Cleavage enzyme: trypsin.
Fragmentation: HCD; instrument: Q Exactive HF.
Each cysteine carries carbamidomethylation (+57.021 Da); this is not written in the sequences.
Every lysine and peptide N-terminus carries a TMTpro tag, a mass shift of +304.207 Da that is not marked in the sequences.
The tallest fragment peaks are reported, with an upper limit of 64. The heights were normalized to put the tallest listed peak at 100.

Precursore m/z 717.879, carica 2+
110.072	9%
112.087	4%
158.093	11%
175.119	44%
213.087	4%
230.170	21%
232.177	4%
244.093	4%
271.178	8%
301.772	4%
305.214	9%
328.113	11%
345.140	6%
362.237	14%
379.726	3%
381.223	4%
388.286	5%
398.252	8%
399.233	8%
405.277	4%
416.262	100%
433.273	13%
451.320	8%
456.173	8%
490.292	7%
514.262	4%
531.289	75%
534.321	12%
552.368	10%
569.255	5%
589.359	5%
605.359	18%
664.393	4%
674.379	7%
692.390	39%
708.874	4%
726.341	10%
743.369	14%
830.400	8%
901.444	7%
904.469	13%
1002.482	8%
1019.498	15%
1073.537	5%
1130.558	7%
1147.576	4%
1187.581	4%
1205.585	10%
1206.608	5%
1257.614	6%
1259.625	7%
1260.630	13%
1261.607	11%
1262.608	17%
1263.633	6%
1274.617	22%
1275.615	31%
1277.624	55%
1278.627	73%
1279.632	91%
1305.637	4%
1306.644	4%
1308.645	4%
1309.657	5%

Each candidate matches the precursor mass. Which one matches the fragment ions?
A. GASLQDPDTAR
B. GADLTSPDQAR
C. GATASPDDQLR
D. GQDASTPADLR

Candidate C: GATASPDDQLR. b and y ions with a match: 6 for A, 6 for B, 15 for C and 6 for D.

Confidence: high
Identified fragments:
Imm-R-NH3 112.087
y1-NH3 158.093
y1 175.119
int(PD) 213.087
int(DQ) 244.093
y2-NH3 271.178
cleaved tag 305.214
int(PDD) 328.113
b1 362.237
y3-H2O 398.252
y3-NH3 399.233
a2 405.277
y3 416.262
b2 433.273
int(PDDQ) 456.173
y4-NH3 514.262
y4 531.289
b3 534.321
int(PDDQL) 569.255
b4 605.359
a5 664.393
b5-H2O 674.379
b5 692.390
precursor-H2O++ 708.874
y6-NH3 726.341
y6 743.369
y7 830.400
y8 901.444
b7 904.469
y9 1002.482
b8 1019.498
b10 1260.630